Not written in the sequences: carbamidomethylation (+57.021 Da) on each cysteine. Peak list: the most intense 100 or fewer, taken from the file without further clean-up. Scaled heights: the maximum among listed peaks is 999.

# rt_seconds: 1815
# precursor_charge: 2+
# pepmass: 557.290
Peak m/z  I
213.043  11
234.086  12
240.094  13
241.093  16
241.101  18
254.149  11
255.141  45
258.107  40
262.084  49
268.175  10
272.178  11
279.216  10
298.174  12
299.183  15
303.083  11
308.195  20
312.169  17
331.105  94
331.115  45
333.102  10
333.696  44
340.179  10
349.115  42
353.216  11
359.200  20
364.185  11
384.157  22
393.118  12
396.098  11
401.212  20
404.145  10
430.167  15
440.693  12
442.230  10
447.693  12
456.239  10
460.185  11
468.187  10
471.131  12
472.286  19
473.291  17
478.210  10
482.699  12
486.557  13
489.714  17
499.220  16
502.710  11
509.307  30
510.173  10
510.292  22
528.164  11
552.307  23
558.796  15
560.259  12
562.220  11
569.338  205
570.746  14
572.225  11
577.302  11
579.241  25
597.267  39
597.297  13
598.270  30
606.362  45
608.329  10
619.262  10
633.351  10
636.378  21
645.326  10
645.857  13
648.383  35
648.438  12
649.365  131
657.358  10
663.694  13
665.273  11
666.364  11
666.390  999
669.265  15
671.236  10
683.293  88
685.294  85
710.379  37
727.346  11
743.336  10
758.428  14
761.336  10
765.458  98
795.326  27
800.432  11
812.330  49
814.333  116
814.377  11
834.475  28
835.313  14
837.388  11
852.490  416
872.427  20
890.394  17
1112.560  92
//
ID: TCSVPPLSPR
Reliability: very strong
Calculated monoisotopic mass: 1112.5648 Da
Cleavages seen: 6 of 9
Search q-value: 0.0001
Observed mass: 1112.565 Da
What each peak is: 255.14 -> y2-NH3, 262.08 -> b2, 298.17 -> int PLS, 308.20 -> int PPL, 331.11 -> b3-H2O, 333.70 -> y6 2+, 349.12 -> b3, 359.20 -> y3, 472.29 -> y4, 552.31 -> y5-NH3, 569.34 -> y5, 648.38 -> y6-H2O, 649.37 -> y6-NH3, 666.39 -> y6, 765.46 -> y7, 834.48 -> y8-H2O, 852.49 -> y8

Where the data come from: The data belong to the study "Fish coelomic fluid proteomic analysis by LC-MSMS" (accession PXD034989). Proteins were subjected to digestion with trypsin. Instrument: timsTOF Pro.